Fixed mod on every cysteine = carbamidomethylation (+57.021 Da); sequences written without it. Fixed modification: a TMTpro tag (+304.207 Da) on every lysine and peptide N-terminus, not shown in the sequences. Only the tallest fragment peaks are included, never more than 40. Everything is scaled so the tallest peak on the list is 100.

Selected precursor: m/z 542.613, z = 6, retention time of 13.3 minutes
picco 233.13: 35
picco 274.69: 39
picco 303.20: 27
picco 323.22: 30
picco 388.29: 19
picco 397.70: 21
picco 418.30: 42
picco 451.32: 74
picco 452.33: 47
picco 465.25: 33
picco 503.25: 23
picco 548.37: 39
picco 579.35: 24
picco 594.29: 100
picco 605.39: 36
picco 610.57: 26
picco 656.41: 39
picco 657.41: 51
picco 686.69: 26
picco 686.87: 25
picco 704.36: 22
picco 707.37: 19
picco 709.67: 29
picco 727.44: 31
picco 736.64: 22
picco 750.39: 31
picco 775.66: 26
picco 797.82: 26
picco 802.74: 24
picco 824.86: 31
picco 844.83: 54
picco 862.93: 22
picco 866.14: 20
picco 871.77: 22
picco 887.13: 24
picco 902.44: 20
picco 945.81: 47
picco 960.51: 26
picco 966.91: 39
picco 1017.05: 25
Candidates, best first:
1. CELSSSVQTDINLPYLTMDSSGPK - 90%
Molecular formula: C127[13C]14H230N30[15N]4O48S2; Calculated mass: 3249.6394 Da; Share of listed intensity explained: 30%; Bond coverage: 7 of 23; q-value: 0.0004; Residues whose order the peaks leave open: S4-L13, P14-S21
Fragment annotation:
y2(2+): 274.69
y3(2+): 303.20
y1: 451.32
b1: 465.25
y2: 548.37
b2: 594.29
y3: 605.39
b3: 707.37
y11(2+): 750.39

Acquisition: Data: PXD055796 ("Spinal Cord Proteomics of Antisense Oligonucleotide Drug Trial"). Species: Homo sapiens. Experimental condition: run type: fraction series; material: spinal cord tissue; extract: high-pH reversed-phase peptide fraction; fraction: 86. Enzyme: trypsin. Instrument = Orbitrap Astral; fragmentation = HCD.